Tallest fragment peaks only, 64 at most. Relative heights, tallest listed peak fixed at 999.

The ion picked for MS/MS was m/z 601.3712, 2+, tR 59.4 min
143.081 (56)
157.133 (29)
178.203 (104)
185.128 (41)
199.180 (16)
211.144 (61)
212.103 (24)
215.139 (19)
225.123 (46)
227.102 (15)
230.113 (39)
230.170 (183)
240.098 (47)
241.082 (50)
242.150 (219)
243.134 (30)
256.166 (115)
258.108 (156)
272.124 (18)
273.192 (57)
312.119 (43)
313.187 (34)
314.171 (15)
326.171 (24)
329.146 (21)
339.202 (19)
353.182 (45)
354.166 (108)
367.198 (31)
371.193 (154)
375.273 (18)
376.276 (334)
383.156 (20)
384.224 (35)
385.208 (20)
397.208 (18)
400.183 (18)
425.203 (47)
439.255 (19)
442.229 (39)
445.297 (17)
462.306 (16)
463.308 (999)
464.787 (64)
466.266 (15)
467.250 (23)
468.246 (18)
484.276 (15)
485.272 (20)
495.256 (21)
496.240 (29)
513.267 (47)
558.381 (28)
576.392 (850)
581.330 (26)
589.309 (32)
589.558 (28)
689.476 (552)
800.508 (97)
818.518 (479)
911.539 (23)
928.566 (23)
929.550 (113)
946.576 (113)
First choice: AALQELLSK(+229.16) - 99%
Modified residues: a TMT 6/10/11-plex tag on K9; Precursor error: -0.2 ppm; Cleavages seen: 7 of 8; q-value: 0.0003; Source protein: Small ribosomal subunit protein eS25 (Rps25, P62852); Residues the ladder does not order: none
Peak annotations: 143.081 b2, 157.133 int AL-CO, 185.128 int AL, 215.139 int EL-CO, 225.123 int EL-H2O, 230.113 int QE-CO, 230.170 cleaved tag, 240.098 int QE-H2O, 242.150 int LQ, 243.134 int EL, 256.166 b3, 258.108 int QE, 313.187 int ALQ, 353.182 int LQE-H2O, 367.198 b4-NH3, 371.193 int LQE, 376.276 y1, 384.224 b4, 442.229 int ALQE, 445.297 y2-H2O, 463.308 y2, 464.787 y6-H2O^2, 484.276 int LQEL, 485.272 a5, 495.256 b5-H2O, 496.240 b5-NH3, 513.267 b5, 558.381 y3-H2O, 576.392 y3, 689.476 y4, 800.508 y5-H2O, 818.518 y5, 928.566 y6-H2O, 929.550 y6-NH3, 946.576 y6

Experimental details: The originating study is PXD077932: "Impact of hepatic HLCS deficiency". Sample species: Mus musculus. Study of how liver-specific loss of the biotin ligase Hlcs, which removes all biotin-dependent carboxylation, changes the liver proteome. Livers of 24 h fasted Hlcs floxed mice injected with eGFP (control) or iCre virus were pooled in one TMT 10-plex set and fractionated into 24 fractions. Conditions of this sample: run type: fraction series; material: liver; genotype: Hlcs floxed; time: 24 h fasted; tmt mix: eGFP-injected control and iCre-injected Hlcs liver knockout; fraction: 4. Digestion of the proteins employed trypsin. Measured on Orbitrap Fusion Lumos (HCD).